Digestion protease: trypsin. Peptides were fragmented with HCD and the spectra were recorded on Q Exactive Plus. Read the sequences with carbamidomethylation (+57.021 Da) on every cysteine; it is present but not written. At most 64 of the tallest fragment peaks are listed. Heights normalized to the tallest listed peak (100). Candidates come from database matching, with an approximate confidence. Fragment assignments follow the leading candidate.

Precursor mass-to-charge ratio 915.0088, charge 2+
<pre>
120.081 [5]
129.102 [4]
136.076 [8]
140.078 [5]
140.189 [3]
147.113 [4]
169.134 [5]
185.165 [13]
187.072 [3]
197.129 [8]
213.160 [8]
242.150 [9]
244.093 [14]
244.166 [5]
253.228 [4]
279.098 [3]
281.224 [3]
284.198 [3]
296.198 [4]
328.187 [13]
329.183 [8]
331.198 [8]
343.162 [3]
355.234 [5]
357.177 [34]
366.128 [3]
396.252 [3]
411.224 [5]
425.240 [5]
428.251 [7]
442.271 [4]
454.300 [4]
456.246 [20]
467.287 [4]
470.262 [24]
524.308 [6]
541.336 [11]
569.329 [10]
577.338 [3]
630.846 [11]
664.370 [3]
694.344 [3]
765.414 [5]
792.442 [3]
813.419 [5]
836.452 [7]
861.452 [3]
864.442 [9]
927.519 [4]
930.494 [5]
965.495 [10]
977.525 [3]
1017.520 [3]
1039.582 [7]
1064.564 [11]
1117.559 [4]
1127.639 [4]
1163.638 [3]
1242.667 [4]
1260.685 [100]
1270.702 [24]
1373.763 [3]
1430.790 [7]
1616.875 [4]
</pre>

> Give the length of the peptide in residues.
Number of residues: 18.

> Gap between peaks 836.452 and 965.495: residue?
Gap of 129.043 observed, consistent with residue mass 129.043 for glutamate (E).

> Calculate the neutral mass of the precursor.
1828.003 Da, where the mass equals 2 times (m/z − 1.00728).

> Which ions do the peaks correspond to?
147.113  y1 +K
244.166  y2 +P
331.198  y3 +S
577.338  y5 +FV
664.370  y6 +S
765.414  y7 +T
836.452  y8 +A
965.495  y9 +E
1064.564  y10 +V
1163.638  y11 +V
1260.685  y12 +P
630.846  y12++
1373.763  y13 +L
1430.790  y14 +G
213.160  b2 +LV
328.187  b3 +D
456.246  b5 +AG
569.329  b6 +L
129.102  y1-H2O
1242.667  y12-H2O
185.165  a2
428.251  a5
541.336  a6
169.134  int(PV-CO)
187.072  int(DA)
197.129  int(PV)
242.150  int(AGL)
244.093  int(DAG)
296.198  int(PVV)
343.162  int(VDAG)
357.177  int(DAGL)
425.240  int(PVVE)
120.081  imm. F

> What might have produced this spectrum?
  LVDAGLPVVEATSFVSPK [99%]